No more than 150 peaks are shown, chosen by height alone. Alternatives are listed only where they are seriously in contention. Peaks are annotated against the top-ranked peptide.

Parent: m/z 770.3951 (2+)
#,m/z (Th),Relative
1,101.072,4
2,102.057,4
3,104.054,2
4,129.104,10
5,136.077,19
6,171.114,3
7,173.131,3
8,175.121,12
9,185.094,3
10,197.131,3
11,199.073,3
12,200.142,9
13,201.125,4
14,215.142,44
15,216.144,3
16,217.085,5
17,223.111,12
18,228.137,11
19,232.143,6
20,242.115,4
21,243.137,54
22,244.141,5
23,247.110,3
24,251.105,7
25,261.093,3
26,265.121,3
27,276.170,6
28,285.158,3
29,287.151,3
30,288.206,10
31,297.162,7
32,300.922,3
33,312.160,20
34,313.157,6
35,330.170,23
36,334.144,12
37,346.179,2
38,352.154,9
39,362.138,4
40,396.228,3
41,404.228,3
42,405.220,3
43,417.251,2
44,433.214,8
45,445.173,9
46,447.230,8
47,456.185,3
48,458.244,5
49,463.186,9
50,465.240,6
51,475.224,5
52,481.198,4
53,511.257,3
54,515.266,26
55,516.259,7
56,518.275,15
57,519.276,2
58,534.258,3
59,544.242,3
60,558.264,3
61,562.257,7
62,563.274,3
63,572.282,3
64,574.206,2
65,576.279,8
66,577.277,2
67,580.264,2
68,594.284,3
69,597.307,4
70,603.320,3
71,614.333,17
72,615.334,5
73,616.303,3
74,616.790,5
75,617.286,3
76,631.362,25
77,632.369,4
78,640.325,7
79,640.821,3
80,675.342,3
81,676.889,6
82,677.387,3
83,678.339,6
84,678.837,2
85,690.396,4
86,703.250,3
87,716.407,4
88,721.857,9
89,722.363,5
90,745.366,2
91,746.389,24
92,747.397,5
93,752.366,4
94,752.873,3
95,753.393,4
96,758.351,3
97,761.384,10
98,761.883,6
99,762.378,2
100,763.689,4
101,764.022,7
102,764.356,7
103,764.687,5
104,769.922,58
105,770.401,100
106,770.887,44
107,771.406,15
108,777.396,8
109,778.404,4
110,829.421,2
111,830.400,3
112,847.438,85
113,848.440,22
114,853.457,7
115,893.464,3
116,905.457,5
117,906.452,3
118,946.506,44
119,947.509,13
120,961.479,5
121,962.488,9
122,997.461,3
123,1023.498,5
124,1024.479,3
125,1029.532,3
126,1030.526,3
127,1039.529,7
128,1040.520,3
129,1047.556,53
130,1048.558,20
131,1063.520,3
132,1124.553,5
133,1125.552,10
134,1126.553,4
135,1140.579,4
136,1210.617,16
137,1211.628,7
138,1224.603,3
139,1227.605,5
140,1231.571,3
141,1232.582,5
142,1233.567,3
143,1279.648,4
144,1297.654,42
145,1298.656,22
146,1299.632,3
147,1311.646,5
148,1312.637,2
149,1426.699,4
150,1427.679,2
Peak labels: y1 (175.121); y2 (276.170); y3 (404.228); y4 (518.275); y5 (631.362); y6 (746.389); y7 (847.438); y8 (946.506); y9 (1047.556); y10 (1210.617); y11 (1297.654); y12 (1426.699); b2 (243.137); b3 (330.170); b5 (594.284); y5-NH3 (614.333); y7-H2O (829.421); y8-NH3 2+ (465.240); y9-NH3 (1030.526); y11-H2O (1279.648); y11-H2O 2+ (640.325); b3-H2O (312.160); b4-H2O (475.224); b5-H2O (576.279); b6-H2O (675.342); a2 (215.142); prec-H2O 2+ (761.384); prec 2+ (770.401); internal TV-CO (173.131); internal ES-H2O (199.073); internal LN-CO (200.142); internal TV (201.125); internal ES (217.085); internal SY-CO (223.111); internal LN (228.137); internal YT-H2O (247.110); internal SY (251.105); internal YT (265.121); internal SYT-H2O (334.144); internal SYT (352.154); internal ESYT (481.198); imm Q (101.072); imm E (102.057); imm Y (136.077); a2 iso1 (216.144); b2 iso1 (244.141); y4 iso1 (519.276); b5-H2O iso1 (577.277); y5-NH3 iso1 (615.334); y5 iso1 (632.369); y11-H2O 2+ iso1 (640.821); y6 iso1 (747.397); prec-H2O 2+ iso1 (761.883); prec-H2O 2+ iso2 (762.378); y7 iso1 (848.440); y8 iso1 (947.509); y9 iso1 (1048.558); y10 iso1 (1211.628); y11 iso1 (1298.656)
Best hit: IESYTVTDLNQTR
Match confidence: secure, 99%
Formula: C65H106N18O25 | Calculated monoisotopic mass: 1538.7577 Da | Precursor mass error: +11.7 ppm | Share of listed intensity explained: 63% | Bonds covered: 12 of 12 | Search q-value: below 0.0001 | Measured neutral mass: 1538.776 Da | Stretches of unproven order: none
Apparently also in the isolation window: QWM[Oxidation]EEVKEPNDQYVGPEGR (3+, m/z 769.69): y2 (232.143); y4 (458.244); y5 (515.266); y7 (777.396); y8 (905.457)

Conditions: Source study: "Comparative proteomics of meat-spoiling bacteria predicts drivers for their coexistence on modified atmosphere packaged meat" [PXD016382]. Recorded for this sample: material: bacterial cells; medium: meat simulation medium; time: exponential growth phase. Digest: trypsin. Fragmentation: HCD; instrument: Q Exactive HF-X.